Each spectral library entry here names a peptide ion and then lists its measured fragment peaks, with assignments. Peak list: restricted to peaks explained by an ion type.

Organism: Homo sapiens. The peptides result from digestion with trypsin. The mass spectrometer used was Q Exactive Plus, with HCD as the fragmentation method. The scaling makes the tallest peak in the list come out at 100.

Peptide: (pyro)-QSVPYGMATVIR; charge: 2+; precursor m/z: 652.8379
- 136.076=14 "immonium Y"
- 175.119=14 "y1"
- 288.202=4 "y2"
- 318.145=17 "internal-PYG"
- 387.276=5 "y3"
- 488.316=14 "y4"
- 504.271=66 "y9++"
- 520.223=5 "internal-PYGMA"
- 558.252=6 "b5"
- 559.360=39 "y5"
- 615.276=9 "b6"
- 690.398=20 "y6"
- 747.418=100 "y7"
- 910.479=45 "y8"
- 1007.535=28 "y9"
ID confidence: 99%